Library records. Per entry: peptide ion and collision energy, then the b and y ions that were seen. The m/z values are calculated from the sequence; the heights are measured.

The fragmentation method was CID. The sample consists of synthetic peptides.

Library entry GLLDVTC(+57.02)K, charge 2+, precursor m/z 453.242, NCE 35
147.1128,0.017 (y1)
171.1128,0.251 (b2)
254.1334,0.001 (y4++)
284.1969,0.242 (b3)
307.1435,0.071 (y2)
368.1889,0.688 (y6++)
399.2238,0.130 (b4)
408.1911,0.380 (y3)
424.7310,0.022 (y7++)
498.2922,0.250 (b5)
507.2596,0.255 (y4)
599.3399,0.050 (b6)
622.2865,0.967 (y5)
735.3705,1.000 (y6)
759.3705,0.048 (b7)

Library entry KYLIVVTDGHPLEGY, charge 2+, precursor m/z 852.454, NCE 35
239.1026,0.001 (y2)
292.1656,0.038 (b2)
368.1452,0.026 (y3)
405.2496,0.125 (b3)
409.2627,0.009 (b7++)
444.1983,0.006 (y8++)
481.2293,0.021 (y4)
495.2870,0.003 (b9++)
518.3337,0.279 (b4)
544.2563,0.006 (y10++)
563.8164,0.074 (b10++)
578.2820,0.801 (y5)
612.3428,0.052 (b11++)
617.4021,0.461 (b5)
650.3326,0.007 (y12++)
668.8848,0.262 (b12++)
715.3409,0.058 (y6)
716.4705,0.519 (b6)
733.4061,0.790 (b13++)
761.9169,0.558 (b14++)
772.3624,0.489 (y7)
788.4063,0.049 (y14++)
817.5182,0.171 (b7)
887.3893,0.250 (y8)
932.5452,0.482 (b8)
988.4371,0.828 (y9)
989.5666,0.338 (b9)
1087.5055,0.902 (y10)
1126.6255,1.000 (b10)
1186.5739,0.818 (y11)
1223.6783,0.019 (b11)
1299.6580,0.292 (y12)
1336.7623,0.090 (b12)
1412.7421,0.230 (y13)
1465.8049,0.005 (b13)
1522.8264,0.004 (b14)
1575.8053,0.177 (y14)

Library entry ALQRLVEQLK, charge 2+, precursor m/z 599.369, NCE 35
185.1284,0.030 (b2)
260.1969,0.172 (y2)
291.6897,0.005 (b5++)
313.1870,0.020 (b3)
341.2239,0.027 (b6++)
365.2289,0.002 (y6++)
388.2554,0.206 (y3)
405.7452,0.099 (b7++)
443.2794,0.017 (y7++)
469.2881,0.299 (b4)
469.7745,0.299 (b8++)
507.3087,0.134 (y8++)
517.2980,0.293 (y4)
526.3166,0.040 (b9++)
563.8508,0.088 (y9++)
582.3722,0.238 (b5)
616.3665,0.107 (y5)
681.4406,0.665 (b6)
729.4505,0.114 (y6)
810.4832,1.000 (b7)
885.5516,0.052 (y7)
938.5418,0.910 (b8)
1013.6102,0.059 (y8)
1051.6259,0.795 (b9)

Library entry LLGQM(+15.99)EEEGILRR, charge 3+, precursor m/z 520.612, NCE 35
175.1190,0.002 (y1)
222.6557,0.001 (y3++)
227.1754,0.050 (b2)
279.1977,0.001 (y4++)
284.1969,0.003 (b3)
307.7085,0.006 (y5++)
331.2201,0.001 (y2)
372.2298,0.008 (y6++)
412.2554,0.005 (b4)
436.7511,0.005 (y7++)
444.3041,0.001 (y3)
501.2724,0.008 (y8++)
557.3882,0.001 (y4)
559.2908,0.001 (b5)
574.7900,0.030 (y9++)
614.4097,0.003 (y5)
638.8193,0.019 (y10++)
667.3301,1.000 (y11++)
688.3334,0.002 (b6)
723.8721,0.082 (y12++)
743.4523,0.001 (y6)
817.3760,0.001 (b7)
872.4948,0.001 (y7)
946.4186,0.001 (b8)
1003.4401,0.001 (b9)

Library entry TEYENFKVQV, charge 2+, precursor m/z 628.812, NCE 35
231.0975,0.239 (b2)
246.1448,0.100 (y2)
345.2133,0.077 (y3)
394.1609,0.093 (b3)
432.2347,0.007 (y7++)
473.3082,0.281 (y4)
506.2427,0.077 (b8++)
513.7664,0.424 (y8++)
523.2035,0.132 (b4)
570.2720,1.000 (b9++)
578.2877,0.008 (y9++)
620.3766,0.390 (y5)
637.2464,0.037 (b5)
734.4196,0.275 (y6)
784.3148,0.243 (b6)
863.4622,0.211 (y7)
912.4098,0.124 (b7)
1011.4782,0.374 (b8)
1026.5255,0.580 (y8)
1139.5367,0.041 (b9)

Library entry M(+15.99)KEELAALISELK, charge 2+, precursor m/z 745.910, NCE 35
260.1969,0.032 (y2)
276.1376,0.055 (b2)
359.6756,0.006 (b6++)
387.2420,1.000 (y7++)
389.2395,0.019 (y3)
405.1802,0.048 (b3)
451.7362,0.008 (b8++)
476.2715,0.119 (y4)
479.3026,0.005 (y9++)
508.2783,0.010 (b9++)
534.2228,0.645 (b4)
543.8239,0.008 (y10++)
551.7943,0.017 (b10++)
589.3555,0.099 (y5)
608.3452,0.012 (y11++)
616.3156,0.029 (b11++)
647.3069,0.085 (b5)
672.3926,0.116 (y12++)
672.8576,0.116 (b12++)
702.4396,0.143 (y6)
718.3440,0.135 (b6)
773.4767,0.114 (y7)
789.3811,0.059 (b7)
844.5139,0.193 (y8)
902.4652,0.061 (b8)
957.5979,0.097 (y9)
1015.5493,0.068 (b9)
1086.6405,0.165 (y10)
1102.5813,0.018 (b10)
1215.6831,0.196 (y11)
1231.6239,0.051 (b11)
1343.7781,0.007 (y12)
1344.7079,0.035 (b12)

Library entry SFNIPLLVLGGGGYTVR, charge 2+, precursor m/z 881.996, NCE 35
274.1874,0.011 (y2)
349.1506,0.129 (b3)
375.2350,0.057 (y3)
440.2378,0.001 (y9++)
462.2347,0.201 (b4)
538.2984,0.057 (y4)
546.3140,0.003 (y11++)
559.2875,0.012 (b5)
595.3198,0.106 (y5)
651.3824,0.121 (y13++)
652.3413,0.162 (y6)
672.3715,0.037 (b6)
707.9245,0.037 (y14++)
709.3628,0.338 (y7)
764.9459,0.017 (y15++)
766.3842,0.684 (y8)
785.4556,0.130 (b7)
838.4802,0.007 (y16++)
879.4683,0.002 (y9)
884.5240,0.003 (b8)
978.5367,0.233 (y10)
997.6081,0.256 (b9)
1054.6295,0.138 (b10)
1091.6207,0.076 (y11)
1111.6510,0.071 (b11)
1168.6725,0.045 (b12)
1204.7048,0.024 (y12)
1225.6940,0.032 (b13)
1301.7576,1.000 (y13)
1388.7573,0.044 (b14)
1414.8417,0.015 (y14)
1489.8049,0.017 (b15)
1528.8846,0.003 (y15)
1588.8734,0.027 (b16)

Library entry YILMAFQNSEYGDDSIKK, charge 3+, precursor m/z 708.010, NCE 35
275.2078,0.002 (y2)
277.1547,0.077 (b2)
295.6790,0.003 (y5++)
353.1925,0.001 (y6++)
381.7032,0.002 (y7++)
388.2918,0.001 (y3)
390.2387,0.049 (b3)
463.2349,0.006 (y8++)
475.3239,0.005 (y4)
521.2792,0.021 (b4)
527.7562,0.004 (y9++)
571.2722,0.005 (y10++)
590.3508,0.007 (y5)
592.3163,0.021 (b5)
628.2937,0.020 (y11++)
692.3230,0.024 (y12++)
739.3848,0.013 (b6)
762.3992,0.004 (y7)
765.8572,0.142 (y13++)
801.3757,0.194 (y14++)
866.8960,0.254 (y15++)
867.4433,0.254 (b7)
923.4380,1.000 (y16++)
979.9800,0.029 (y17++)
981.4863,0.013 (b8)
988.4589,0.004 (b17++)
1068.5183,0.004 (b9)
1141.5371,0.001 (y10)
1197.5609,0.002 (b10)
1255.5801,0.002 (y11)
1383.6387,0.002 (y12)
1532.6726,0.001 (b13)

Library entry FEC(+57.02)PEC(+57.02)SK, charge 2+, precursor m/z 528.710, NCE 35
234.1448,0.014 (y2)
262.1127,0.002 (y4++)
277.1183,0.289 (b2)
310.6391,0.006 (y5++)
390.6544,0.453 (y6++)
394.1755,0.038 (y3)
437.1489,0.399 (b3)
455.1757,0.075 (y7++)
523.2181,0.009 (y4)
534.2017,0.001 (b4)
620.2708,0.745 (y5)
663.2443,0.019 (b5)
780.3015,1.000 (y6)
823.2750,0.019 (b6)
909.3441,0.026 (y7)
910.3069,0.019 (b7)

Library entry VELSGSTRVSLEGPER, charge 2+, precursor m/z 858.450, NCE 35
304.1616,0.009 (y2)
342.2024,0.009 (b3)
401.2143,0.023 (y3)
429.2344,0.007 (b4)
458.2358,0.542 (y4)
465.2562,0.004 (b9++)
486.2558,0.008 (b5)
521.7856,0.020 (y9++)
565.3142,0.011 (b11++)
572.3094,0.023 (y10++)
573.2878,0.014 (b6)
587.2784,0.038 (y5)
615.8255,0.018 (y11++)
644.3362,0.036 (y12++)
658.3463,0.018 (b13++)
674.3356,0.018 (b7)
687.8522,0.032 (y13++)
700.3624,0.036 (y6)
744.3943,1.000 (y14++)
771.3939,0.023 (b15++)
787.3945,0.125 (y7)
830.4366,0.158 (b8)
886.4629,0.095 (y8)
929.5051,0.050 (b9)
1016.5371,0.038 (b10)
1042.5640,0.010 (y9)
1129.6212,0.062 (b11)
1143.6117,0.011 (y10)
1230.6437,0.067 (y11)
1258.6637,0.594 (b12)
1287.6652,0.009 (y12)
1315.6852,0.076 (b13)
1374.6971,0.003 (y13)
1412.7380,0.004 (b14)
1487.7812,0.002 (y14)
1541.7805,0.125 (b15)

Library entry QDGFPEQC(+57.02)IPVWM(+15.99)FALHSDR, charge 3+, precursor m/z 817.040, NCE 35
244.0928,0.008 (b2)
290.1459,0.003 (y2)
301.1143,0.014 (b3)
314.1641,0.007 (y5++)
377.1779,0.014 (y3)
423.2169,0.005 (y7++)
448.1827,0.056 (b4)
496.7346,0.011 (y8++)
514.2368,0.027 (y4)
545.2354,0.005 (b5)
589.7742,0.023 (y9++)
627.3209,0.017 (y5)
639.3084,0.006 (y10++)
687.8348,0.065 (y11++)
698.3580,0.022 (y6)
744.3768,0.028 (y12++)
802.3366,0.014 (b7)
824.3922,0.008 (y13++)
845.4265,0.021 (y7)
888.4214,0.075 (y14++)
952.9427,0.042 (y15++)
962.3672,0.009 (b8)
992.4619,0.045 (y8)
1001.4691,1.000 (y16++)
1075.0033,0.022 (y17++)
1075.4513,0.026 (b9)
1080.4875,0.004 (b18++)
1103.5140,0.130 (y18++)
1138.0010,0.004 (b19++)
1161.0276,0.035 (y19++)
1172.5040,0.004 (b10)
1178.5411,0.017 (y9)
1271.5725,0.005 (b11)
1277.6095,0.002 (y10)
1374.6624,0.037 (y11)
1457.6519,0.003 (b12)
1487.7463,0.003 (y12)
1604.6873,0.001 (b13)
1647.7770,0.001 (y13)
1935.8768,0.001 (b16)

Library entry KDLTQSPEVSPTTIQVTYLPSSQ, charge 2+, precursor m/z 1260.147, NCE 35
357.2133,0.002 (b3)
418.1932,0.853 (y4)
458.2609,0.026 (b4)
531.2773,0.430 (y5)
586.3195,0.097 (b5)
642.3275,0.020 (b12++)
673.3515,0.213 (b6)
694.3406,0.082 (y6)
749.3934,0.030 (b14++)
770.4043,0.036 (b7)
795.3883,0.159 (y7)
813.4227,0.019 (b15++)
894.4567,0.117 (y8)
899.4469,0.133 (b8)
913.4807,0.054 (b17++)
995.0124,0.072 (b18++)
998.5153,1.000 (b9)
1022.5153,0.396 (y9)
1051.5544,0.389 (b19++)
1085.5474,0.850 (b10)
1135.5994,0.081 (y10)
1143.5968,0.099 (b21++)
1182.6001,0.049 (b11)
1187.1128,0.444 (b22++)
1236.6471,0.070 (y11)
1283.6478,0.090 (b12)
1337.6947,0.029 (y12)
1384.6954,0.124 (b13)
1434.7474,0.537 (y13)
1497.7795,0.748 (b14)
1521.7795,0.608 (y14)
1620.8479,0.049 (y15)
1625.8381,0.243 (b15)
1724.9065,0.640 (b16)
1749.8905,0.015 (y16)
1825.9542,0.281 (b17)
1846.9432,0.342 (y17)
1933.9753,0.173 (y18)
1989.0175,0.585 (b18)

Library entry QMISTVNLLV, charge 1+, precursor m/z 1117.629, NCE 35
373.1904,0.012 (b3)
460.2224,0.009 (b4)
557.3657,0.033 (y5)
561.2701,0.022 (b5)
658.4134,0.023 (y6)
660.3385,0.058 (b6)
745.4454,0.089 (y7)
774.3815,0.094 (b7)
858.5295,0.076 (y8)
887.4655,0.454 (b8)
1000.5496,1.000 (b9)